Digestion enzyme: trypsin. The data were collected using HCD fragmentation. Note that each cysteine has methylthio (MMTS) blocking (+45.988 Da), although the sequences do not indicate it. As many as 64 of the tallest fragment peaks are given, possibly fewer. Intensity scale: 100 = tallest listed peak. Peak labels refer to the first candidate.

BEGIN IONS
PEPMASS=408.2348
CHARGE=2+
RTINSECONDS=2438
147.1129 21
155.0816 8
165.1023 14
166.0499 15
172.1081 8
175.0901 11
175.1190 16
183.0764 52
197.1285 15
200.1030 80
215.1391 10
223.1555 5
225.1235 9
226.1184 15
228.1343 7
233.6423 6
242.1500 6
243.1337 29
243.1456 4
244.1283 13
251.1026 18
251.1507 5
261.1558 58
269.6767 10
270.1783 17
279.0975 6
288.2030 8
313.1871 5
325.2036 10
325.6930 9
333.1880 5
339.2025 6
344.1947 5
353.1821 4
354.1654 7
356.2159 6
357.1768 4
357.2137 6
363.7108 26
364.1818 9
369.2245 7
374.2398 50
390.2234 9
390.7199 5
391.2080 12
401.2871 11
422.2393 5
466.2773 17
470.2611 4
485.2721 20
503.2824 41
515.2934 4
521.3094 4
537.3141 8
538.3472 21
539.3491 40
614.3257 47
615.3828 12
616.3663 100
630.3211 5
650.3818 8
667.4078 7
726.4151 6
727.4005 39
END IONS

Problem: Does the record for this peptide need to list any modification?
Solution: Yes, specifically deamidation on Q4.

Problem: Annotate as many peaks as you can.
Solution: 147.1129: y1, 172.1081: a2, 183.0764: b2-NH3, 200.1030: b2, 215.1391: int(IQ(+0.98)-CO), 228.1343: int(LN), 242.1500: int(QI), 243.1337: int(IQ(+0.98)), 243.1456: y2-H2O, 244.1283: y2-NH3, 261.1558: y2, 313.1871: b3, 356.2159: int(IQ(+0.98)L), 357.1768: int(Q(+0.98)LN), 357.2137: y3-NH3, 374.2398: y3, 470.2611: int(IQ(+0.98)LN), 485.2721: y4-H2O, 503.2824: y4, 616.3663: y5, 727.4005: y6-NH3

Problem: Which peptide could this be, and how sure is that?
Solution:
1. AQIQ(+0.98)LNK (0.99)

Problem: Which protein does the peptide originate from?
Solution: DNA topoisomerase 2-alpha (Top2a, Q01320), residues 418 to 424.

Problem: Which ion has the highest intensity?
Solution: m/z 616.3663 = y5; the last 5 residues (IQLNK), charge 1+.

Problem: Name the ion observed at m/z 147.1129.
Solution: That's y1 at m/z 147.1129, in other words the last residue (K), charge 1+.

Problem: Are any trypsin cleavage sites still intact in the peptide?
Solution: None were missed.